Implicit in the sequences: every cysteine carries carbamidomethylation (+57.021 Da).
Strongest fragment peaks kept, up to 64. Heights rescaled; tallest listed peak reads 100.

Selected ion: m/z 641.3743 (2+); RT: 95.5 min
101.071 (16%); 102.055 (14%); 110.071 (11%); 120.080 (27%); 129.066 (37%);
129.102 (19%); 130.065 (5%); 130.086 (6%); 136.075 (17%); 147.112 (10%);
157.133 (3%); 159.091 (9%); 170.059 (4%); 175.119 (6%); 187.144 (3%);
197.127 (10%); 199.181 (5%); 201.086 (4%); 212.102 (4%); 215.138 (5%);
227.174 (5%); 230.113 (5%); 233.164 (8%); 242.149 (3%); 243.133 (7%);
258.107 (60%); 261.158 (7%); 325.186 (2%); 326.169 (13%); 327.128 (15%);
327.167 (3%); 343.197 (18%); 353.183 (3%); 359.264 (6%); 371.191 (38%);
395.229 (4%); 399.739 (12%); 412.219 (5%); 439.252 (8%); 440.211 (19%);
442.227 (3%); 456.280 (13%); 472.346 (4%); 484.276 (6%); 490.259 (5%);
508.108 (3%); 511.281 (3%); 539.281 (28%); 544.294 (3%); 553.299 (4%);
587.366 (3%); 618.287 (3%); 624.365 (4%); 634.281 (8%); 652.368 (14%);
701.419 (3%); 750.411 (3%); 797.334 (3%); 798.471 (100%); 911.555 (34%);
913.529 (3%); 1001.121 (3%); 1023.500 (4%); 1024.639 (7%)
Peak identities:
147.112	y1 +K
359.264	y3 +VI
472.346	y4 +I
701.419	y6 +ND
798.471	y7 +P
399.739	y7++
911.555	y8 +L
456.280	y8++
1024.639	y9 +I
129.066	b2 +GA
258.107	b3 +E
371.191	b4 +I
484.276	b5 +L
129.102	y1-H2O
130.086	y1-NH3
353.183	b4-H2O
101.071	a2
230.113	a3
343.197	a4
199.181	int IL-CO
201.086	int AE
212.102	int PN
215.138	int EI-CO
227.174	int IL
243.133	int EI
325.186	int LPN
327.128	int PND
440.211	int LPND
442.227	int NDIV
539.281	int PNDIV
652.368	int PNDIVI
102.055	immonium E
Best match: GAEILPNDIVIK
Certainty: 99%
Not ruled out: nothing close
Formula: C58H100N14O18; Precursor mass error: +0.0 ppm; Intensity explained: 73%; Bonds covered: 8 of 11; Protein: Acetoin reductase/2,3-butanediol dehydrogenase (BATR1942_00630, A0ABM5LTJ7); Residues: 272-283; Species: Bacillus atrophaeus; Order not fixed by the main ion series: G1-A2, N7-D8, V10-I11

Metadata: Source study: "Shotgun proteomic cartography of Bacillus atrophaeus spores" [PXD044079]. The sample originates from Bacillus atrophaeus ATCC 9372. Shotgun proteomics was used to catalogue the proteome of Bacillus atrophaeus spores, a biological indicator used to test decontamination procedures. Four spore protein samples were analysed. Experimental condition: strain: ATCC 9372; material: spores; extract: SDS-PAGE single band, trypsin digest. Enzyme used for proteolysis: trypsin. Spectra were acquired on Q Exactive HF.